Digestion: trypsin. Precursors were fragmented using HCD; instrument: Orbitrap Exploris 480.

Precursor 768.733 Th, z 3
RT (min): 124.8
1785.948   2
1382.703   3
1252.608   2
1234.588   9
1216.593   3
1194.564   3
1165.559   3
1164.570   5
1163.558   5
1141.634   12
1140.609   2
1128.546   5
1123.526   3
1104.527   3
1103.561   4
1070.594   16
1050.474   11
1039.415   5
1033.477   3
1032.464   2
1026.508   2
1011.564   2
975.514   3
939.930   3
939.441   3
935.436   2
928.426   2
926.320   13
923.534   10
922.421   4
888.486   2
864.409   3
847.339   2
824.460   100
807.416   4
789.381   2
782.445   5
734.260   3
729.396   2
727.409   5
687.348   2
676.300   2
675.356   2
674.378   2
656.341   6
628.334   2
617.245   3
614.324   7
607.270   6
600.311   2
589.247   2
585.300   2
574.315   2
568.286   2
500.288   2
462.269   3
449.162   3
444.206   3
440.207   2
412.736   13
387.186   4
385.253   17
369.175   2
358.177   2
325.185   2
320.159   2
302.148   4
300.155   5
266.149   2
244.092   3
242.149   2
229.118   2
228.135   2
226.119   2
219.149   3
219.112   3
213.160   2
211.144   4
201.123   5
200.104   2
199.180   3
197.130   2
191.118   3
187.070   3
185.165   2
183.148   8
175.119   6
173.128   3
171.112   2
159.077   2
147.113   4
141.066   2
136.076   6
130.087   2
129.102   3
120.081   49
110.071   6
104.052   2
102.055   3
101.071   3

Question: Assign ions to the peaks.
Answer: y1 175.119, y3 385.253, y4 500.288, y5 614.324, y6 727.409, y7 824.460, y7^2 412.736, y8 923.534, y8^2 462.269, y9 1070.594, y10 1141.634, b2 187.070, b3 300.155, b4 387.186, b5 444.206, b6 607.270, b9 922.421, b10 1050.474, b11 1163.558, b12 1234.588, b4-18 369.175, b7-18 676.300, b8-18 789.381, b10-18 1032.464, b12-18 1216.593, a2 159.077, LS-28 internal 173.128, PL-28 internal 183.148, AF-28 internal 191.118, LS internal 201.123, PL internal 211.144, AF internal 219.112, LN internal 228.135, DL internal 229.118, QI internal 242.149, DQ internal 244.092, PLN internal 325.185, imm. Q 101.071, imm. F 120.081, imm. Y 136.076, b11 iso1 1164.570

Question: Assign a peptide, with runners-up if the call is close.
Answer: ADLSGYSLDQIAFVPLNDPIR
Est. probability: 99%

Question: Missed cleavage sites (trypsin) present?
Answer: Count: 0.

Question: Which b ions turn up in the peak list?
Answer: b2, b3, b4, b5, b6, b9, b10, b11 and b12.

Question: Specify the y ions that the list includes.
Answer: y1, y3, y4, y5, y6, y7, y8, y9 and y10.